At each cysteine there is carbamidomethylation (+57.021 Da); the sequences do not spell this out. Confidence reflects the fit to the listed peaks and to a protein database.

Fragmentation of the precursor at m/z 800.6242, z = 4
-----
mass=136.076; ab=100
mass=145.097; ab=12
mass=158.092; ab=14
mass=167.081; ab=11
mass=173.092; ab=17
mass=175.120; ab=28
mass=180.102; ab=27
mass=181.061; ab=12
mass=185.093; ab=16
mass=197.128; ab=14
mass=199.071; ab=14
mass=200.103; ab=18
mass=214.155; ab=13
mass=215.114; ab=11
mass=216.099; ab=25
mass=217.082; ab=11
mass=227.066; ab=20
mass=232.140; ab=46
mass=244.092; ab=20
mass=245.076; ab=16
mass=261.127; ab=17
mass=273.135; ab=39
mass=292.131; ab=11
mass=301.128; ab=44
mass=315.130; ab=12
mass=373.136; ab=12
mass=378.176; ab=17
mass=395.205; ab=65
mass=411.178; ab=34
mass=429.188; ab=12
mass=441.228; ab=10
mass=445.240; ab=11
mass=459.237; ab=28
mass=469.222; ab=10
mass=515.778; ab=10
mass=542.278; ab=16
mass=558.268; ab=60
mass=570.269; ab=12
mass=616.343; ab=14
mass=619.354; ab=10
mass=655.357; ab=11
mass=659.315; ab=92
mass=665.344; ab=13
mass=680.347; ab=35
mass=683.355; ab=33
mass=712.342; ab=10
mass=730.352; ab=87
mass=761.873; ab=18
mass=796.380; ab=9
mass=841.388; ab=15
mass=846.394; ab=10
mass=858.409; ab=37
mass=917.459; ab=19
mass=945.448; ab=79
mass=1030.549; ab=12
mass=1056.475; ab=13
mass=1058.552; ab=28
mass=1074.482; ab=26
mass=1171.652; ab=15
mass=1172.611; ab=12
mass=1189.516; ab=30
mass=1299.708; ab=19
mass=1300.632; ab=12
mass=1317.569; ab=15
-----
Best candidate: LM[Oxidation]AHTLPHIASGNYSTTAQDESQATYYGR
Match probability: 99%
PTMs: oxidation on M2; Theoretical neutral mass: 3198.4676 Da; Precursor error: +0.0 ppm; Share of listed intensity explained: 77%; Source protein: Bifunctional polymyxin resistance protein ArnA (arnA, B4ETL7); Residues: 172-200; Protein's organism: Proteus mirabilis
Annotated peaks: 136.076 is imm Y | 145.097 is int TA-CO | 158.092 is y1-NH3 | 173.092 is int TA | 175.120 is y1 | 197.128 is b2-CH4SO | 199.071 is int ES-H2O | 200.103 is int AQ | 215.114 is y2-NH3 | 216.099 is int SQ | 217.082 is int ES | 227.066 is int DE-H2O | 232.140 is y2 | 244.092 is int QD | 245.076 is int DE | 261.127 is b2 | 315.130 is int AQD | 373.136 is int QDE | 378.176 is y3-NH3 | 395.205 is y3 | 441.228 is a4 | 459.237 is b8^2 | 469.222 is b4 | 515.778 is b9^2 | 542.278 is a5 | 558.268 is y4 | 570.269 is b5 | 619.354 is b6-CH4SO | 655.357 is a6 | 659.315 is y5 | 665.344 is b6-H2O | 680.347 is b13^2 | 683.355 is b6 | 712.342 is y6-H2O | 730.352 is y6 | 761.873 is b14^2 | 841.388 is y7-NH3 | 858.409 is y7 | 917.459 is b8 | 945.448 is y8 | 1030.549 is b9 | 1056.475 is y9-H2O | 1074.482 is y9 | 1189.516 is y10 | 1317.569 is y11

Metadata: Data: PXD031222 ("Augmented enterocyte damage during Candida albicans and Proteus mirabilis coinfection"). Organisms in this study: Candida albicans and Proteus mirabilis HI4320. Conditions of this sample: strain: HI4320; medium: KBM cell culture medium; treatment: none (unconditioned medium); time: 5 h. Cleavage enzyme: trypsin. The measurements were made on Q Exactive HF.